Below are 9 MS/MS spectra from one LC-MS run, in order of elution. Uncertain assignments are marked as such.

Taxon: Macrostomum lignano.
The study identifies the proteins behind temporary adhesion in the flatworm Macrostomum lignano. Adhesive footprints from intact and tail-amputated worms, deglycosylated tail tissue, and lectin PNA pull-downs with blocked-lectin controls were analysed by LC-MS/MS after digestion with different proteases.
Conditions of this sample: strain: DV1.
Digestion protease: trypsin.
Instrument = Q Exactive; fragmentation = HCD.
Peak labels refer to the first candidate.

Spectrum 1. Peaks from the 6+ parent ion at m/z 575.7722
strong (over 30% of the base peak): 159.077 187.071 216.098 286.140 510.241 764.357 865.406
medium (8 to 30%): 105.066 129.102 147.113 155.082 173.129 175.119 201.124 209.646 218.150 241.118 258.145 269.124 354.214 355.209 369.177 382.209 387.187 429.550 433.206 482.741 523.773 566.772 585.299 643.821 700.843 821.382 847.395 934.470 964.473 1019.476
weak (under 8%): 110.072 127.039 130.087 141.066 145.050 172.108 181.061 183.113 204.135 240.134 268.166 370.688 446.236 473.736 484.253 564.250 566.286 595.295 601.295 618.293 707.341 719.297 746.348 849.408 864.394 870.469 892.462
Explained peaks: none
Suggested sequence: unknown

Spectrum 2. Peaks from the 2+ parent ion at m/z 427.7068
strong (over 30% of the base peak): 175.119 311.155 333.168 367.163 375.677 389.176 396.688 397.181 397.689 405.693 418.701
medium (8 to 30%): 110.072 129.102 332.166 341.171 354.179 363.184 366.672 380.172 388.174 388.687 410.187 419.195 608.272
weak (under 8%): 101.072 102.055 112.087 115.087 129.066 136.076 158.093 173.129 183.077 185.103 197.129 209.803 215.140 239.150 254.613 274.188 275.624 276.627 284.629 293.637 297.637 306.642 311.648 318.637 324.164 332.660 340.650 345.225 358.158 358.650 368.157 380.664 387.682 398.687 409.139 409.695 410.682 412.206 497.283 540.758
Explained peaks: none
Suggested sequence: unknown

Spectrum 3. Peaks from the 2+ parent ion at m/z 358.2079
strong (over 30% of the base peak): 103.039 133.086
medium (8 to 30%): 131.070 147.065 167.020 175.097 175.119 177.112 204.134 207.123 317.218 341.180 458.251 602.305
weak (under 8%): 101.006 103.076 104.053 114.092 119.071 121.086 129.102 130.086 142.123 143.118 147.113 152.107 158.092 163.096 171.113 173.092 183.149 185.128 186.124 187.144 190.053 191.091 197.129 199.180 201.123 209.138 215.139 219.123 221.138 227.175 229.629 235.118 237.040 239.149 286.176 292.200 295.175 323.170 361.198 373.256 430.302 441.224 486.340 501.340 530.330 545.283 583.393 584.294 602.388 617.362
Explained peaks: none
Suggested sequence: unassigned
Several fragments fit a peptide of similar m/z: LTALIGK (2+), giving 147.113 (y(1)) | 204.134 (y(2)) | 215.139 (b(2)) | 286.176 (b(3)) | 317.218 (y(3)) | 430.302 (y(4)) | 501.340 (y(5)) | 602.388 (y(6))

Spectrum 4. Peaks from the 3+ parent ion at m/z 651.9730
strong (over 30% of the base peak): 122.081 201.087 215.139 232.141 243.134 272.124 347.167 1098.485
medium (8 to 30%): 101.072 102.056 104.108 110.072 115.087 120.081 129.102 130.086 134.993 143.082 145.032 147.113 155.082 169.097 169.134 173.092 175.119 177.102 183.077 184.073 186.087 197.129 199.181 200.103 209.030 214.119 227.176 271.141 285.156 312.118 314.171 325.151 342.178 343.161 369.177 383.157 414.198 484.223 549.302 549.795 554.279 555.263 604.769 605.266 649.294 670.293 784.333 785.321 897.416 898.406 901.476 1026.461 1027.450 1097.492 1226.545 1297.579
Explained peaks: none
Suggested sequence: no confident match

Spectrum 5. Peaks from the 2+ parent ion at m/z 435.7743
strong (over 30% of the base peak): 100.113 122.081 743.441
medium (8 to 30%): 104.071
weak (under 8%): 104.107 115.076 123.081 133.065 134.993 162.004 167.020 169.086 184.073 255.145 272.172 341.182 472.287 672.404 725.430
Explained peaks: 255.145 (y(2)-NH3) | 272.172 (y(2)) | 472.287 (y(4))
Suggested sequence: ALTLSLPR (prob. 55%)

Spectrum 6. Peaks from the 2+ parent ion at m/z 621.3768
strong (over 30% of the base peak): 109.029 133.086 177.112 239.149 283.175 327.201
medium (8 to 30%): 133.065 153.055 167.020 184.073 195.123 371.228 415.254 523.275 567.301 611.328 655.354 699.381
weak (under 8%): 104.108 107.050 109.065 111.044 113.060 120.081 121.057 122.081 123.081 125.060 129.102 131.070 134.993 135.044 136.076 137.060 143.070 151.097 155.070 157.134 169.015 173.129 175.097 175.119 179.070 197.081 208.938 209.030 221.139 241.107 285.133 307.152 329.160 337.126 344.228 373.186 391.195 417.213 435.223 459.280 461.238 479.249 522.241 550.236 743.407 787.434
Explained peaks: none
Suggested sequence: not identified

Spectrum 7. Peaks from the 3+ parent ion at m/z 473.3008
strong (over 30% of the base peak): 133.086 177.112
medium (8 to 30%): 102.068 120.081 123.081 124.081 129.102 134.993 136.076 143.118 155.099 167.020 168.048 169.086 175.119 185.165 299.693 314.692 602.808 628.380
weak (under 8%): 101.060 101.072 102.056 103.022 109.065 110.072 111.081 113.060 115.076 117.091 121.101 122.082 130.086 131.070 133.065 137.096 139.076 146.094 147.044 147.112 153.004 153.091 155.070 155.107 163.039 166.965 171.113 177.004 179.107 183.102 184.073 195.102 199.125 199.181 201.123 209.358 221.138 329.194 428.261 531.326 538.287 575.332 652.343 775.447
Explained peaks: none
Suggested sequence: unassigned

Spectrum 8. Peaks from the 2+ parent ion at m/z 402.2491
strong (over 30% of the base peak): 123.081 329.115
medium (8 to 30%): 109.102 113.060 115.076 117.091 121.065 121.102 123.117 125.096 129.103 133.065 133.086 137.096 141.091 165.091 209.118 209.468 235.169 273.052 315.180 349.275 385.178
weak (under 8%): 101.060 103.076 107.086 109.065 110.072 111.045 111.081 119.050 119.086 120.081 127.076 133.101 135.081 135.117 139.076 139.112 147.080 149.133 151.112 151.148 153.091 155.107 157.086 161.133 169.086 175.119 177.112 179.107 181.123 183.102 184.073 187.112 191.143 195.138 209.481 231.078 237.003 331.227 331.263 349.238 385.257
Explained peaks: none
Suggested sequence: unidentified

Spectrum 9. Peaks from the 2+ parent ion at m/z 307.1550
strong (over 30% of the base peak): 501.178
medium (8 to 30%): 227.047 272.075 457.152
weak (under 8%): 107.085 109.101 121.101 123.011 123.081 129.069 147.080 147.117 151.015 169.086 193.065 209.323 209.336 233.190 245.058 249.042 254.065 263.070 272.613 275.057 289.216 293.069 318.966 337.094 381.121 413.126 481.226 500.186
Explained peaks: none
Suggested sequence: unknown